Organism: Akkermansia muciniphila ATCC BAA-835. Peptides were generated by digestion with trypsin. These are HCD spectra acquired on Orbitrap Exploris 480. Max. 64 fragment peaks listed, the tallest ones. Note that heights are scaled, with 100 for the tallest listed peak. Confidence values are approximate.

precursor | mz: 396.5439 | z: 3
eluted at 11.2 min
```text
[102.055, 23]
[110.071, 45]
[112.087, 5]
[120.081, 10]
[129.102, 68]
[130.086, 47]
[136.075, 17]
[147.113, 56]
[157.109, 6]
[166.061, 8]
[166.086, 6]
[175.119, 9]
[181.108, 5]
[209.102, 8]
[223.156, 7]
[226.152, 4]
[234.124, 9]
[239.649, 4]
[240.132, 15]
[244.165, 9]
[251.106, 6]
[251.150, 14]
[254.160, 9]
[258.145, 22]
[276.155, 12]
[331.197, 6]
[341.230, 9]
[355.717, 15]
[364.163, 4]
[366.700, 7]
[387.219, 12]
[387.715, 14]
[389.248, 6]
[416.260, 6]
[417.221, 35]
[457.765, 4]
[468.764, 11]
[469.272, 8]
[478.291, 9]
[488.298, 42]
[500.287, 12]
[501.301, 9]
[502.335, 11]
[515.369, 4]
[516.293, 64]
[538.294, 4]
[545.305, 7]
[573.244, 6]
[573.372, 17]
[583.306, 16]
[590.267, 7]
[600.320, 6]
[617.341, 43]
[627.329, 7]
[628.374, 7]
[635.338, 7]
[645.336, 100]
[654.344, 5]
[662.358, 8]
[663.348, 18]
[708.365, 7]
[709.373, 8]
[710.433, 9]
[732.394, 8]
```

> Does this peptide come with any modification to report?
No, there is none to report.

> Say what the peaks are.
129.102 -> y1-H2O, 147.113 -> y1, 130.086 -> y1-NH3, 120.081 -> Imm-F, 244.165 -> y2, 501.301 -> y5, 590.267 -> b5, 331.197 -> y3, 573.244 -> b5-NH3, 112.087 -> Imm-R-NH3, 364.163 -> b7-NH3++

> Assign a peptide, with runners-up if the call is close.
FRDNGPGISPK
Conf.: almost certain, 99%
Likely also present: RALHYEIQR (3+), giving 175.119 -> y1, 341.230 -> b3, 416.260 -> y3, 478.291 -> b4, 545.305 -> y4, 708.365 -> y5